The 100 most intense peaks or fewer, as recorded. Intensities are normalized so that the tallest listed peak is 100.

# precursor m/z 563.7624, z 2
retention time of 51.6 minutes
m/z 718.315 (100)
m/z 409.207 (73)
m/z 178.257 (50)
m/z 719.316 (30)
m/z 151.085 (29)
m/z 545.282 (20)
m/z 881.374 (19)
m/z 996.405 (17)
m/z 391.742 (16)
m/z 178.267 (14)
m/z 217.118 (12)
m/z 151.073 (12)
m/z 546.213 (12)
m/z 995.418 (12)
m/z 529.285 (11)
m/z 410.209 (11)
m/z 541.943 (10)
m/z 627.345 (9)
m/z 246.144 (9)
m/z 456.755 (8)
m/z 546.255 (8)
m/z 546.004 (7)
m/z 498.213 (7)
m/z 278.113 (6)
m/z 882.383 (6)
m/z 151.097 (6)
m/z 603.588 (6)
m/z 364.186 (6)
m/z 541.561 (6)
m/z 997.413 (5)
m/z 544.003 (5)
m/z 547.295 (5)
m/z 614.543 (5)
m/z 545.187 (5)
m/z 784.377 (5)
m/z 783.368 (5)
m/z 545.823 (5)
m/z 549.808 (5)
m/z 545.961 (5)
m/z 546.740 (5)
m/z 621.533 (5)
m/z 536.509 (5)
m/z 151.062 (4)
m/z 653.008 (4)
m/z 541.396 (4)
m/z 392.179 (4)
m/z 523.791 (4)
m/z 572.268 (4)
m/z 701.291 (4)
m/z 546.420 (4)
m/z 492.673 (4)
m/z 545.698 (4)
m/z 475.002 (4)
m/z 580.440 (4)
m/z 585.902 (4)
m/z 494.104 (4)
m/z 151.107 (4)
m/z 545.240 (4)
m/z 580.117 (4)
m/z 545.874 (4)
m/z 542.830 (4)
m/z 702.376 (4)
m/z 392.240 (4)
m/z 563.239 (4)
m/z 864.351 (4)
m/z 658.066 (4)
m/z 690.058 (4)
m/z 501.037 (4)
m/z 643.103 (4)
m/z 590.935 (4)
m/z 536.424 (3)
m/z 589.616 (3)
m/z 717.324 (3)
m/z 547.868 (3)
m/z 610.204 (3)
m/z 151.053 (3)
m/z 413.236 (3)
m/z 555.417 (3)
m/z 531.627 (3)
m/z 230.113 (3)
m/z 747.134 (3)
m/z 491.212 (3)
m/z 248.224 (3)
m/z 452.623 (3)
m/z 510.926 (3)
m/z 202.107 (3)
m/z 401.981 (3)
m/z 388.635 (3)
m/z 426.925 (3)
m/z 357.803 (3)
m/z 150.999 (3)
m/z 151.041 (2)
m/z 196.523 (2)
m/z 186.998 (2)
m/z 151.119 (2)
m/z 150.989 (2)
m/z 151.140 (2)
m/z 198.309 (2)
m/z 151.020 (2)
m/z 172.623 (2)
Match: TQNPNYYNL
Confidence: confident
Next best: none in contention
Chemical formula: C50H71N13O17
Calculated monoisotopic mass: 1125.5091 Da
Error: +1.0 ppm
Explained intensity: 36%
Backbone bonds with an ion: 6 of 8
Residues the ladder does not order: T1-Q2, P4-N5
Explained peaks: 246.144 -> y2, 409.207 -> y3, 572.268 -> y4, 783.368 -> y6, 230.113 -> b2, 718.315 -> b6, 881.374 -> b7, 995.418 -> b8, 392.179 -> y3-NH3, 701.291 -> b6-NH3, 864.351 -> b7-NH3, 410.209 -> y3 isotope, 719.316 -> b6 isotope, 784.377 -> y6 isotope, 882.383 -> b7 isotope

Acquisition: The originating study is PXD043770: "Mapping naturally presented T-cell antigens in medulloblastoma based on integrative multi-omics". The sample material stems from Homo sapiens. Experimental condition: material: brain tumor tissue; clinical group: medulloblastoma; extract: HLA class I immunoprecipitation (W6/32). No digest: the peptides were measured without adding a protease. How were the spectra acquired? On Orbitrap Fusion Lumos, using CID.